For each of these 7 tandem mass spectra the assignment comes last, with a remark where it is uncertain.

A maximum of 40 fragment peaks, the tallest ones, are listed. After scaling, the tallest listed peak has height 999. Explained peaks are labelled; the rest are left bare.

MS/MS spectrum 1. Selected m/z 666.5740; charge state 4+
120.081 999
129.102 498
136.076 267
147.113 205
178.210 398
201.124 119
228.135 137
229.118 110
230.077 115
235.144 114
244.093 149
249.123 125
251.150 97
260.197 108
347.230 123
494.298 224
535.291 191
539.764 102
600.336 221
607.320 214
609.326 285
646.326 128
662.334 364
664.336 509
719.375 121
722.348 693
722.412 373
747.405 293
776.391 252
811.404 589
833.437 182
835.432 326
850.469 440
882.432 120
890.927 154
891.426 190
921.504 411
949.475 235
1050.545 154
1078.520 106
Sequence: unknown

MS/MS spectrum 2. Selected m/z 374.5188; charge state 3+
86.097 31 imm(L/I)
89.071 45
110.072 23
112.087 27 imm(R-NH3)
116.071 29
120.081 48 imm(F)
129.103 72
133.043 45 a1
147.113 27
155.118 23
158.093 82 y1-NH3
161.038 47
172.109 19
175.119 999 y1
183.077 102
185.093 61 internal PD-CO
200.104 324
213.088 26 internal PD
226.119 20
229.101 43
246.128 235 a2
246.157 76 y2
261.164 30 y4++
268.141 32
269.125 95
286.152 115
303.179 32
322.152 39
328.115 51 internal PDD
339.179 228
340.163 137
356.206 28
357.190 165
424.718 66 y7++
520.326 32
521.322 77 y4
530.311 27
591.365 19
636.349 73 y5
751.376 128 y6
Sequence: C[+57.0215]IPDDFKAR 99%
Modified residues: carbamidomethylation on C1
Precursor error: +0.9 ppm

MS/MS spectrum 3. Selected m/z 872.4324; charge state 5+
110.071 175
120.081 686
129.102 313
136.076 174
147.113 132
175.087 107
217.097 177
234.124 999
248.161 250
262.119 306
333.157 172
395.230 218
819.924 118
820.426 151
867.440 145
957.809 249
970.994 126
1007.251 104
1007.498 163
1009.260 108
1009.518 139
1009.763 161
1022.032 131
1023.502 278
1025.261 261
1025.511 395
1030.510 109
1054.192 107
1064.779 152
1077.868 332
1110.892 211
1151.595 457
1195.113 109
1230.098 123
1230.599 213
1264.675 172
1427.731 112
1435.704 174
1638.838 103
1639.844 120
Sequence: unknown

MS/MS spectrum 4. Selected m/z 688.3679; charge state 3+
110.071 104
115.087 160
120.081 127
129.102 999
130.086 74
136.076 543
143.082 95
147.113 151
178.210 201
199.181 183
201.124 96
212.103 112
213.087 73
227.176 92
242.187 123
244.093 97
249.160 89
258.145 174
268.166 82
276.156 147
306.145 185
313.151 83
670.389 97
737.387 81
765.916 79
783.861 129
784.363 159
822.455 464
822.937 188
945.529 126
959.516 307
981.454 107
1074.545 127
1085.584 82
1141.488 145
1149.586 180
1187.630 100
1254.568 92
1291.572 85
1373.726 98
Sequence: unknown

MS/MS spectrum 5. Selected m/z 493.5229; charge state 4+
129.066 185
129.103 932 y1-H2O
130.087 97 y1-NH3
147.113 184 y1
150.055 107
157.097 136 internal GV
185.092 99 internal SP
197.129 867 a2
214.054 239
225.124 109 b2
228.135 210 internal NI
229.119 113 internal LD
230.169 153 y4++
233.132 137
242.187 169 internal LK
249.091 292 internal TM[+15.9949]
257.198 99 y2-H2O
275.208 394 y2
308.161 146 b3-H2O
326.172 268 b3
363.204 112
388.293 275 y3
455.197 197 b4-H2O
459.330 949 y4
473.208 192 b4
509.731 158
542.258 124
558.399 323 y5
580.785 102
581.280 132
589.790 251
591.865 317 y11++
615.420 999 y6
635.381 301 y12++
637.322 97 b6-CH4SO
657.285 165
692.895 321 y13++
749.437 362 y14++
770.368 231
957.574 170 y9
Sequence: [-18.0106]-EITM[+15.9949]LDSPKDNIGVALKK as its M+1 isotope 99%
Modified residues: cyclisation to pyroglutamate on the N-terminus and oxidation on M4

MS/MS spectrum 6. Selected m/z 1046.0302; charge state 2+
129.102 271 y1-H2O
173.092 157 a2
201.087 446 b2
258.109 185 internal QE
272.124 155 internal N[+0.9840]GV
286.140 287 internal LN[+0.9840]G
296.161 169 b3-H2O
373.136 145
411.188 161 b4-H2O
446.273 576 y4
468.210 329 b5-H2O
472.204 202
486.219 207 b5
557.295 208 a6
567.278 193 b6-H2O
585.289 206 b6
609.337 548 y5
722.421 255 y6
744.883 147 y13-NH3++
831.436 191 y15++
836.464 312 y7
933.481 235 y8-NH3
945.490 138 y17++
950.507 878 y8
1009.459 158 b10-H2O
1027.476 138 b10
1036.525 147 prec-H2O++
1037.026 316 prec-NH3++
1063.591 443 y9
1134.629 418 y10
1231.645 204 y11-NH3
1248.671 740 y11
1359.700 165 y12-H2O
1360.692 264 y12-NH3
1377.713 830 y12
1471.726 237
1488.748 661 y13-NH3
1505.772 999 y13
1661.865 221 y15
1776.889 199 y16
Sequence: EALN[+0.9840]GVQENAINNLYGNKK as its M+1 isotope 99%
Modified residues: deamidation on N4

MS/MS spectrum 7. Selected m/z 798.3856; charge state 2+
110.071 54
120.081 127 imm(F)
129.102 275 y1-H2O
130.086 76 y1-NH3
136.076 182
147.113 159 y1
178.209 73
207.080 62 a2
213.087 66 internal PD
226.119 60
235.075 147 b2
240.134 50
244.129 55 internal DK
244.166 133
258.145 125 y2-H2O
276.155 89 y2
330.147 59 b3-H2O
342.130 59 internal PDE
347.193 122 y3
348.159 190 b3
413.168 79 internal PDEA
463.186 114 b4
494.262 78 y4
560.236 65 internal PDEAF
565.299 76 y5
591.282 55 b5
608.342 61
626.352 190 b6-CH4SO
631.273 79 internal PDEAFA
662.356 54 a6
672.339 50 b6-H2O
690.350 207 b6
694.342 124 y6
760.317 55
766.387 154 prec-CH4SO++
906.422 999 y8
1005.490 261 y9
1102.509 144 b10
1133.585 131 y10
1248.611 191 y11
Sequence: M[+15.9949]SIDKVPDEAFAEK 99%
Modified residues: oxidation on M1
Precursor error: +1.1 ppm

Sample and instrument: The material is from Borreliella burgdorferi. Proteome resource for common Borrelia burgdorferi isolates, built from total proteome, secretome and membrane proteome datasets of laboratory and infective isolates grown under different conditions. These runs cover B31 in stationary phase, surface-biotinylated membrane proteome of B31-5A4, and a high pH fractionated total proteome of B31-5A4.